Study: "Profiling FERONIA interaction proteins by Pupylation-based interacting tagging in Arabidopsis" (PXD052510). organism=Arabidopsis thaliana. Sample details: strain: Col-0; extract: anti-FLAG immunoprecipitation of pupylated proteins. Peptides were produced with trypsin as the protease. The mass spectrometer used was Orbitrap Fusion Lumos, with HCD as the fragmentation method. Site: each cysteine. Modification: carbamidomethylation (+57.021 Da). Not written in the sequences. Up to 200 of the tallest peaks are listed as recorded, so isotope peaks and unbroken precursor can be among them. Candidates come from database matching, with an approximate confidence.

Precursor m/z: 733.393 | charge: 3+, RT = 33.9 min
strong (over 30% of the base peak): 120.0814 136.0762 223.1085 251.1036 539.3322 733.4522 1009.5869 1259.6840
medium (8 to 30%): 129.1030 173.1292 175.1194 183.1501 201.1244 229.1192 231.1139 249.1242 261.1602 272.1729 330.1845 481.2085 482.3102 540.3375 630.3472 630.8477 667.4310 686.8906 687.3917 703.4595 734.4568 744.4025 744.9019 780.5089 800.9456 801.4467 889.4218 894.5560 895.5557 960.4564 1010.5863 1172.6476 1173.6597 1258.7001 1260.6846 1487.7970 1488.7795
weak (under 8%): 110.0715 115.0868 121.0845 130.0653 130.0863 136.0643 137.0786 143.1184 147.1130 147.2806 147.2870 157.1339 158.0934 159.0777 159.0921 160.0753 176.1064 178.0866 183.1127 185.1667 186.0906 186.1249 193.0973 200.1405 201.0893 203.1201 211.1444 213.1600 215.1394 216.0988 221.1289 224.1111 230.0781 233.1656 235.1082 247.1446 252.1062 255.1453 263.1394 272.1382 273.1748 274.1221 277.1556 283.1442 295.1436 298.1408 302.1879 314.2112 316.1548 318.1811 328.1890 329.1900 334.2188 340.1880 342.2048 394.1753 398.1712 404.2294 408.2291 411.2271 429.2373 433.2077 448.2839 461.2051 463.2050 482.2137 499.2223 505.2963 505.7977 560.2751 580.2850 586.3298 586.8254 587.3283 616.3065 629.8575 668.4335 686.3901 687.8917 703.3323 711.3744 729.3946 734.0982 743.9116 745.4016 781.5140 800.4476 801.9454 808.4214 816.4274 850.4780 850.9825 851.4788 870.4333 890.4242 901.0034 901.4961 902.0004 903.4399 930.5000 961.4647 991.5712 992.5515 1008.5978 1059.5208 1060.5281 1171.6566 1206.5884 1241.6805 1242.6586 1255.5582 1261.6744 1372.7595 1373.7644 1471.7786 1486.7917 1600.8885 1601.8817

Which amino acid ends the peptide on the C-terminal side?
Arginine (R)

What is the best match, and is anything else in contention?
SYFTVLDLSYN(+0.98)NLKGPIPR
Reliability: 0.98

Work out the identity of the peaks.
- a2, 223.1085
- y5, 539.3322
- imm. F, 120.0814
- b2, 251.1036
- y9, 1009.5869
- imm. Y, 136.0762
- y11, 1259.6840
- y2, 272.1729
- int TV, 201.1244
- y8, 894.5560
- y14^2, 800.9456
- y10, 1172.6476
- y11 M+1, 1260.6846
- y13^2, 744.4025
- y6, 667.4310
- b4-H2O, 481.2085
- y9 M+1, 1010.5863
- y10 M+1, 1173.6597
- y8 M+1, 895.5557
- int LD, 229.1192
- y14^2 M+1, 801.4467
- int FT-H2O, 231.1139
- y11^2, 630.3472
- y5 M+1, 540.3375
- y12^2, 686.8906
- y1, 175.1194
- y13, 1487.7970
- int TV-CO, 173.1292
- y7, 780.5089
- int FT, 249.1242
- y12^2 M+1, 687.3917
- y4, 482.3102
- int PI-CO, 183.1501
- y11^2 M+1, 630.8477
- y13^2 M+1, 744.9019
- int FT-CO, 221.1289
- y15^2, 850.4780
- a2 M+1, 224.1111
- y6 M+1, 668.4335
- int VLD, 328.1890
- b3, 398.1712
- b4, 499.2223
- y13^2 M+2, 745.4016
- y12, 1372.7595
- b2 M+1, 252.1062
- b5-H2O, 580.2850
- y16^2, 901.0034
- y2-NH3, 255.1453
- y9^2, 505.2963
- b4-H2O M+1, 482.2137
- y14, 1600.8885
- int TVLD, 429.2373
- y12 M+1, 1373.7644
- y14^2 M+2, 801.9454
- int N(+0.98)N, 230.0781
- y9-NH3, 992.5515
- y11-H2O, 1241.6805
- int PI, 211.1444
- int DLS-H2O, 298.1408
- int VL, 213.1600
- imm. F M+1, 121.0845
- y15^2 M+2, 851.4788
- y12^2 M+2, 687.8917
- y6^2, 334.2188
- y15^2 M+1, 850.9825
- y9^2 M+1, 505.7977
- int DLS, 316.1548
- int TV-H2O, 183.1127
- y7 M+1, 781.5140
- y14 M+1, 1601.8817
- y11-NH3, 1242.6586
- b6, 711.3744
- int LDL, 342.2048
- y2 M+1, 273.1748
- int VLD M+1, 329.1900
- int VL-CO, 185.1667
- int KG, 186.1249
- int TVL, 314.2112
- y1-NH3, 158.0934
- imm. Y M+1, 137.0786

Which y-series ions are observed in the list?
y1, y2, y4, y5, y6, y7, y8, y9, y10, y11, y12, y13, y14, y15 and y16.

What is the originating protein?
Leucine-rich repeat (LRR) family protein (At3g20820, Q9LT39), residues 294 to 312 (not unique: other genes encoding it, 1).

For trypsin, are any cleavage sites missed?
1, namely after K14.